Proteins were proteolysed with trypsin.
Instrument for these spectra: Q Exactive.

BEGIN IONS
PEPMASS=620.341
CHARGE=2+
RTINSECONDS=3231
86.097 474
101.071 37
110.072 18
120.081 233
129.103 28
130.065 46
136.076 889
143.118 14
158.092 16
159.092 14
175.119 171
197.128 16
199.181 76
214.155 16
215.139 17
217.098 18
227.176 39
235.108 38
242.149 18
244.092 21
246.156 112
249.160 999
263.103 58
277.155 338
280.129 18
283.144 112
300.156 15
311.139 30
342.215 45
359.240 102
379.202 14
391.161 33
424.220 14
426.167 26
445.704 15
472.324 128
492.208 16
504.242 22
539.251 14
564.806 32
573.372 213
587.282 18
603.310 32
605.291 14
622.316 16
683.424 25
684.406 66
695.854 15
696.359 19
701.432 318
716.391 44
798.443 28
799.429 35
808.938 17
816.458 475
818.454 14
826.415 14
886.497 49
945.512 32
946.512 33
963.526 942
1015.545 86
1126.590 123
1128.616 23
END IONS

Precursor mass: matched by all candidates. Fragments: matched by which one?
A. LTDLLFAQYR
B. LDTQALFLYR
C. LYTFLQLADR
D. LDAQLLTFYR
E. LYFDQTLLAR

The answer is E. A count of matched b and y ions gives 3 for A, 2 for B, 4 for C, 3 for D and 12 for E.

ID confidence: near certain
Peak annotations:
ion	m/z
y1	175.119
y2	246.156
y3	359.240
y4	472.324
y5	573.372
y6	701.432
y7	816.458
y8	963.526
y9	1126.590
b2	277.155
b3	424.220
b4	539.251
y1-17	158.092
y3-17	342.215
y6-18	683.424
y6-17	684.406
y7-18	798.443
y7-17	799.429
y8-18	945.512
a2	249.160
internal TL-18	197.128
internal LL-28	199.181
internal TL	215.139
internal LL	227.176
internal FD-28	235.108
internal DQ	244.092
internal FD	263.103
internal YF-28	283.144
internal YF	311.139
internal FDQ	391.161
internal YFD	426.167
internal FDQT	492.208
imm. L/I	86.097
imm. Q	101.071
imm. F	120.081
imm. Y	136.076
y8-18 iso1	946.512